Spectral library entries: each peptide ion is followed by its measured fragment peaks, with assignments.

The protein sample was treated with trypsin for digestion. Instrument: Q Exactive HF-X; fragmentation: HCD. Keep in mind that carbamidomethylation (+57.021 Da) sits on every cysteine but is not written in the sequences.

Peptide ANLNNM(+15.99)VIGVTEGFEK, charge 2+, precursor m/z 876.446
108.832 3
110.073 3
120.083 5 imm. F
129.104 6 y1-H2O
130.088 3 y1-NH3
136.077 3
141.068 5
147.115 8 y1
157.135 3
169.063 8 b2-NH3
185.131 14
186.090 52 b2
200.142 4 int(NL-CO)
228.137 7 int(NL)
229.095 4 int(NN)
238.084 3
239.178 3
240.137 3
242.153 2
254.152 4
258.148 6 y2-H2O
262.089 6 int(NM(+15.99))
269.117 5
271.180 3 a3
276.160 10 y2
282.148 3 b3-NH3
284.201 15
299.175 15 b3
300.927 5
342.182 5 int(NLN)
351.170 3
355.240 4
359.106 3
361.159 5 int(NM(+15.99)V)
368.197 3
376.135 7 int(NNM(+15.99))
396.193 3 b4-NH3
404.230 3
413.218 4 b4
423.230 7 y3
458.174 3
475.201 6 int(NNM(+15.99)V)
480.251 28 y4
489.220 4 int(LNNM(+15.99))
493.212 4
510.237 9 b5-NH3
527.266 4 b5
565.275 3
571.265 4
576.251 3
588.290 4
591.281 5 y5-H2O
593.273 4
609.295 14 y5
614.232 5
614.367 16
640.246 8
657.274 18 b6-NH3
674.301 8 b6
692.336 6 y6-H2O
709.361 3
710.344 56 y6
720.328 3
727.367 4 y13 2+
728.354 5
739.316 7
751.429 6
752.417 3
756.346 10 b7-NH3
758.054 17
758.388 16
758.724 9
773.369 6 b7
775.391 4 y14-NH3 2+
783.898 3 y14 2+
809.417 10 y7
835.934 5
844.441 3 p-CH4SO 2+
848.424 3 y8-H2O
852.398 4
866.436 100 y8
901.960 3
951.541 3
961.513 3 y9-H2O
979.522 63 y9
989.509 4
1030.526 3
1078.591 33 y10
1088.058 4
1088.552 5
1136.590 9
1161.625 5 y11-CH4SO
1225.633 11 y11
1275.673 8 y12-CH4SO
1276.659 4
1339.679 13 y12
1389.712 5 y13-CH4SO
1390.687 3
1436.679 3 y13-NH3
1453.719 10 y13
Posterior probability: 0.99

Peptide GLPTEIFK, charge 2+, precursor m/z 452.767
110.073 1
120.083 12 imm. F
123.028 7
129.104 13 y1-H2O
130.088 7 y1-NH3
136.078 3
139.023 4
143.120 80 a2
147.115 17 y1
147.128 1
157.136 32
171.115 20 b2
173.132 2
175.122 2
177.105 1
180.014 1
181.100 2 int(PT-H2O)
185.131 18
187.147 7
197.131 1
199.111 7 int(PT)
199.183 3
200.142 1
201.127 2
211.056 1
215.142 3
228.174 1
231.100 2 int(TE)
233.168 2 int(IF-CO)
235.111 2
246.184 6
251.107 2
261.163 2 int(IF)
263.107 4
264.127 2
276.174 2 y2-H2O
279.102 1
294.185 9 y2
300.159 4
300.917 2
300.958 1
310.143 5 int(PTE-H2O)
328.154 15 int(PTE)
333.076 6
334.059 3
334.144 5
344.195 3
347.233 12
351.088 1
358.708 2 y6-H2O 2+
362.210 1
367.712 100 y6 2+
368.268 1
369.099 4
376.193 3
407.269 6 y3
413.245 7
417.184 1
418.639 1
418.699 1
419.235 2
435.219 1
441.240 14 int(LPTE)
442.308 1
444.286 2
447.232 2
459.228 8
460.318 5
475.227 2
477.241 5
503.286 1
516.251 2
518.302 2 y4-H2O
530.266 7
536.313 10 y4
548.279 4
558.303 4
560.313 4
576.324 2
588.312 5 int(PTEIF)
606.323 1
607.391 12
610.296 1
619.357 2 y5-H2O
621.346 2
622.356 3
629.336 5
637.364 24 y5
647.346 5
689.416 2
704.406 2
705.392 1
716.410 3 y6-H2O
721.432 2
722.417 40
734.418 51 y6
775.442 2
793.455 55
852.478 1
Posterior probability: 0.99